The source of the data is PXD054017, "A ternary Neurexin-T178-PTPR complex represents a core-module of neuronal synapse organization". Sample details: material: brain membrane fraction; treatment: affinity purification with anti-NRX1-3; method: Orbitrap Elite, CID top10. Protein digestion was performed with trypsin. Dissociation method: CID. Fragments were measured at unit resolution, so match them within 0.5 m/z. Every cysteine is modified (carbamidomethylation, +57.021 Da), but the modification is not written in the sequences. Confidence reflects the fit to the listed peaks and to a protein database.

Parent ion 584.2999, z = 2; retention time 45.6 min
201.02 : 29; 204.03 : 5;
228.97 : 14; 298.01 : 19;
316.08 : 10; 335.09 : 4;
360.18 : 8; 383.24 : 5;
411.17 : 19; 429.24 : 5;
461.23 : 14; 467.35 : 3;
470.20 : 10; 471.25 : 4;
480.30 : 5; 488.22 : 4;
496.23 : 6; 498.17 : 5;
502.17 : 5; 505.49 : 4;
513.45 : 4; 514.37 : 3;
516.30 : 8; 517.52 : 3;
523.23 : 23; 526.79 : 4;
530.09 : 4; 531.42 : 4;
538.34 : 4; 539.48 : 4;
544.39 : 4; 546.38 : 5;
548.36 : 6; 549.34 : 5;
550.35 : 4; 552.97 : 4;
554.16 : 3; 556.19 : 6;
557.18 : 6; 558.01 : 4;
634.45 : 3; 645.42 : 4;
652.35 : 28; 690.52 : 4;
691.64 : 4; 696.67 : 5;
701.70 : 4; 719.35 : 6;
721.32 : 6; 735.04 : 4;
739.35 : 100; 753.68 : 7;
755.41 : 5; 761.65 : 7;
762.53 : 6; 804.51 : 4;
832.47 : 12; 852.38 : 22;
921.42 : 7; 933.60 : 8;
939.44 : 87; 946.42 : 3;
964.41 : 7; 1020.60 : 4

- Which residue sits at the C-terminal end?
  Lysine, symbol K.

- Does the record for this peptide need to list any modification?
  Yes. Reportable: formylation on K8.

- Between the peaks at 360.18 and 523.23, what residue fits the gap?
  Difference 163.05, in line with tyrosine (Y) (residue mass 163.06).

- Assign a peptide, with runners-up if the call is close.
  DISLSEYK(fo)GK (90%)

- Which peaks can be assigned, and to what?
  201.02 -> a2+ | 204.03 -> y2+ | 228.97 -> b2+ | 298.01 -> b3-H2O+ | 316.08 -> b3+ | 360.18 -> y3+ | 411.17 -> b4-H2O+ | 429.24 -> b4+ | 461.23 -> y8-H2O++ | 470.20 -> y8++ | 488.22 -> a5+ | 498.17 -> b5-H2O+ | 516.30 -> b5+ | 523.23 -> y4+ | 526.79 -> y9++ | 652.35 -> y5+ | 721.32 -> y6-H2O+ | 739.35 -> y6+ | 852.38 -> y7+ | 921.42 -> y8-H2O+ | 939.44 -> y8+ | 946.42 -> b8-H2O+ | 964.41 -> b8+

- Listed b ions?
  b2, b3, b4, b5 and b8.